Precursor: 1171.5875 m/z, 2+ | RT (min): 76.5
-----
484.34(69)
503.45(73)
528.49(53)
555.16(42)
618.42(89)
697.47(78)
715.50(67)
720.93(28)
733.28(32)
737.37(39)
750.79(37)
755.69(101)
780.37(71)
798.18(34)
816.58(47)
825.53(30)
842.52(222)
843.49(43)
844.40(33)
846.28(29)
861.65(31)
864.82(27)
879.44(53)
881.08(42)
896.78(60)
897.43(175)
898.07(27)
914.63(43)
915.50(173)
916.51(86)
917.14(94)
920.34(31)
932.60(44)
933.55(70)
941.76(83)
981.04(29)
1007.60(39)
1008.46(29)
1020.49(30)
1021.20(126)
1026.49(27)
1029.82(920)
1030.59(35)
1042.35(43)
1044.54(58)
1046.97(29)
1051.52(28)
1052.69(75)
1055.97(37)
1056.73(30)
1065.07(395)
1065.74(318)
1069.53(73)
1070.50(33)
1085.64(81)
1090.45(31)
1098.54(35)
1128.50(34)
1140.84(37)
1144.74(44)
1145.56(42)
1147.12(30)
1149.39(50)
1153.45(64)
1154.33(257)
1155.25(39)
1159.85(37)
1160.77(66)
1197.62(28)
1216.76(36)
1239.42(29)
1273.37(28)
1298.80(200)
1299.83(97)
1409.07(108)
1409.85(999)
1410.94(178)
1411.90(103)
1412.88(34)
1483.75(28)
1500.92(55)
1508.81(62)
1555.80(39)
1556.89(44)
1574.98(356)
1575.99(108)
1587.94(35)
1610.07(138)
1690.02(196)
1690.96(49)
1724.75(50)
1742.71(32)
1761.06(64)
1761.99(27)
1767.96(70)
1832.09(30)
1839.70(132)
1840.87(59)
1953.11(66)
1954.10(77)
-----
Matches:
* NVAPEAADYLTQQVSHDLVGSK	99%
Modifications: none
Precursor mass error: +2.3 ppm
Share of listed intensity explained: 42%
Bond coverage: 14 of 21
Species: Saccharomyces cerevisiae
Measured neutral mass: 2341.160 Da
Order not fixed by the main ion series: N1-V2, P4-E5, T11-Q13, V19-K22
Assignments: 503.45 [y5] | 618.42 [y6] | 755.69 [y7] | 842.52 [y8] | 941.76 [y9] | 1298.80 [y12] | 1411.90 [y13] | 1574.98 [y14] | 1690.02 [y15] | 1761.06 [y16] | 881.08 [y16++] | 1832.09 [y17] | 1029.82 [y19++] | 1065.07 [y20++] | 1044.54 [b10] | 1500.92 [b14] | 1587.94 [b15] | 1953.11 [b18] | 825.53 [y8-NH3] | 1052.69 [y10-NH3] | 1556.89 [y14-H2O] | 914.63 [b9-NH3] | 1483.75 [b14-NH3] | 843.49 [y8 M+1] | 1299.83 [y12 M+1] | 1412.88 [y13 M+1] | 1575.99 [y14 M+1] | 1690.96 [y15 M+1] | 1761.99 [y16 M+1] | 1954.10 [b18 M+1]

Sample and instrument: Species sampled: Saccharomyces cerevisiae. Recorded for this sample: run type: fraction series; material: daughter cells; time: one synchronized cell cycle from virgin G1 cells; fraction: 4. The protease here was trypsin. The experiment used LTQ Orbitrap as its mass spectrometer. Fragment tolerance: 0.5 m/z.